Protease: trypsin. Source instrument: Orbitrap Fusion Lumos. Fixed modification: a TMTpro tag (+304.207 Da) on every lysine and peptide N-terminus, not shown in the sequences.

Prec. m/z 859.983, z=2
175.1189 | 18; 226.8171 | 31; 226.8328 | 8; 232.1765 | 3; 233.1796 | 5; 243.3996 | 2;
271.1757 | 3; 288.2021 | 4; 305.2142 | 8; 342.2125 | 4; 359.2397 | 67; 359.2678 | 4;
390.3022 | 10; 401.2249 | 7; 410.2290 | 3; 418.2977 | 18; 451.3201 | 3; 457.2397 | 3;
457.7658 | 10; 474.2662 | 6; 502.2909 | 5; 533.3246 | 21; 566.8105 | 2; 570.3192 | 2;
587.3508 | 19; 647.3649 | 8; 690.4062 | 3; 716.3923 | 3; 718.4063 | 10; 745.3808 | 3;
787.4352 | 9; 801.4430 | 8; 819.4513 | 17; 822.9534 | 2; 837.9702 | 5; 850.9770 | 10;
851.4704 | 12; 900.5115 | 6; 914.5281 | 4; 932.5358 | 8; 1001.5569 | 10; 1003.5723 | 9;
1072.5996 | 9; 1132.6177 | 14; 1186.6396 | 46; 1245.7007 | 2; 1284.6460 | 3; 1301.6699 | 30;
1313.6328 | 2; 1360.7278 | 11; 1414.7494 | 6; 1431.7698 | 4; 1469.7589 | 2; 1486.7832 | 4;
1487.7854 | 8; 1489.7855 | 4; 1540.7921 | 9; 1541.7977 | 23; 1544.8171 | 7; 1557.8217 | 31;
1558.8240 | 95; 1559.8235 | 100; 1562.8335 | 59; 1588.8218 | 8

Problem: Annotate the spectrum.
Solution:
359.24,y3
1186.64,y11
1301.67,y12
533.32,b2
587.35,y5
418.30,b1
175.12,y1
819.45,b5
1132.62,b8
851.47,precursor-NH3^2+
1360.73,b10
850.98,precursor-H2O^2+
390.30,a1
1001.56,y9
718.41,b4
1003.57,b7
787.44,y7
1072.60,y10
801.44,b5-H2O
932.54,b6
647.36,b3
305.21,tag ion
474.27,y4
900.51,y8
342.21,y3-NH3
1431.77,b11
288.20,y2
914.53,b6-H2O
1284.65,y12-NH3
271.18,y2-NH3
690.41,a4
457.24,y4-NH3
716.39,y6
570.32,y5-NH3
1245.70,b9

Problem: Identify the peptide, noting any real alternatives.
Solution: IDNATLAELDALR, confident

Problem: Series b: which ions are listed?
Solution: b1, b2, b3, b4, b5, b6, b7, b8, b9, b10 and b11.

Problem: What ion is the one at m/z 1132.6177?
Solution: The peak at m/z 1132.6177 belongs to b8, i.e. the first 8 residues (IDNATLAE), charge 1+.

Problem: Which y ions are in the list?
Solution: y1, y2, y3, y4, y5, y6, y7, y8, y9, y10, y11 and y12.

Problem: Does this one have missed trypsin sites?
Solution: None.